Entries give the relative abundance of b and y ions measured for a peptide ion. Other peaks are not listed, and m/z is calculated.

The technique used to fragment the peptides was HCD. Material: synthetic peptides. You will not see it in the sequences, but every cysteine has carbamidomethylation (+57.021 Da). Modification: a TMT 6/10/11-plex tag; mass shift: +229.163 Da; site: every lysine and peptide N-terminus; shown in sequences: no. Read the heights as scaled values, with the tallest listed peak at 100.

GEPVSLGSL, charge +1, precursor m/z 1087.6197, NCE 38
132.102 1 y1
219.134 2 y2
276.155 2 y3
287.192 25 b1
416.234 100 b2
476.271 1 y5
513.287 38 b3
612.355 35 b4
672.393 3 y7
699.387 39 b5
812.472 9 b6
869.493 8 b7
956.525 3 b8

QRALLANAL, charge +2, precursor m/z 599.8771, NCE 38
132.102 9 y1
203.139 14 y2
317.182 2 y3
349.729 9 b4 2+
358.229 3 b1
406.271 18 b5 2+
441.790 24 b6 2+
498.811 100 b7 2+
514.330 3 b2
534.330 27 b8 2+
585.367 2 b3
698.451 5 b4
811.535 6 b5
841.525 2 y8
882.572 8 b6
996.615 9 b7

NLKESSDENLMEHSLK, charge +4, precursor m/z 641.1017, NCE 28
357.229 77 y4 2+
376.276 69 y1
421.750 15 y5 2+
472.302 15 b4 2+
487.271 15 y6 2+
489.360 62 y2
576.392 100 y3
616.848 38 b7 2+
662.672 62 b13 3+
665.355 15 y9 2+
681.369 38 b8 2+
691.682 46 b14 3+
713.451 31 y4
729.377 8 b15 3+
738.391 77 b9 2+
794.933 69 b10 2+
842.493 15 y5
860.453 31 b11 2+
924.974 69 b12 2+

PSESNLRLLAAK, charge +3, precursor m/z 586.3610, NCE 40
376.276 72 y1
414.255 15 b2
447.313 65 y2
450.813 5 y6 2+
507.283 37 b7 2+
507.355 8 y7 2+
518.350 100 y3
543.298 39 b3
563.825 6 b8 2+
564.377 2 y8 2+
607.893 34 y9 2+
620.367 8 b9 2+
630.330 24 b4
631.434 66 y4
655.885 14 b10 2+
672.414 8 y10 2+
691.404 10 b11 2+
715.930 19 y11 2+
744.373 74 b5
744.518 48 y5
857.457 23 b6
1013.558 6 b7
1310.763 2 b10
1430.853 9 y11

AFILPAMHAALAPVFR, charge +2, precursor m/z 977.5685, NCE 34
175.119 8 y1
301.207 29 b1
322.187 2 y2
448.276 51 b2
491.285 2 y9 2+
518.309 11 y4
555.820 4 b8 2+
561.360 73 b3
589.346 9 y5
591.339 8 b9 2+
626.857 14 b10 2+
640.850 5 y12 2+
674.444 71 b4
683.399 7 b11 2+
697.392 3 y13 2+
702.430 3 y6
718.918 6 b12 2+
773.467 7 y7
827.469 2 y15 2+
842.534 6 b6
844.504 9 y8
973.574 7 b7
981.563 11 y9
1110.633 4 b8
1112.603 4 y10
1181.670 3 b9
1183.641 4 y11
1252.707 3 b10
1280.693 100 y12
1365.791 4 b11
1393.777 25 y13
1436.828 4 b12
1506.861 12 y14
1653.930 7 y15

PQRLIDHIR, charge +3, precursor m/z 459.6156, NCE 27
175.119 44 y1
213.135 2 y3 2+
270.648 2 y4 2+
288.203 5 y2
306.195 12 b3 2+
327.190 1 y5 2+
362.737 2 b4 2+
383.732 1 y6 2+
419.279 3 b5 2+
425.262 51 y3
455.282 7 b2
476.793 100 b6 2+
540.289 15 y4
545.322 37 b7 2+
601.864 11 b8 2+
653.373 9 y5
766.457 8 y6
952.578 3 b6
1089.637 2 b7

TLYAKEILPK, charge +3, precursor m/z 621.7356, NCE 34
237.168 1 y2 2+
331.218 17 b1
376.276 16 y1
444.302 16 b2
473.328 100 y2
518.334 19 b5 2+
582.855 64 b6 2+
586.413 28 y3
593.402 10 y6 2+
628.921 16 y7 2+
639.397 70 b7 2+
678.402 6 b4
695.939 71 b8 2+
699.497 13 y4
710.452 24 y8 2+
766.994 17 y9 2+
828.539 8 y5
1277.787 2 b7
1390.871 3 b8

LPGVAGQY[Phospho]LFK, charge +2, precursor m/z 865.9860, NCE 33
343.254 100 b1
376.276 25 y1
440.307 2 b2
497.328 7 b3
523.344 12 y2
596.397 15 b4
617.825 1 y8 2+
636.428 6 y3
667.434 12 b5
694.862 58 y10 2+
724.456 2 b6
852.514 4 b7
879.458 6 y4
1007.516 1 y5
1064.538 17 y6
1135.575 15 y7
1208.628 2 b9
1234.643 3 y8
1355.696 4 b10
1388.718 48 y10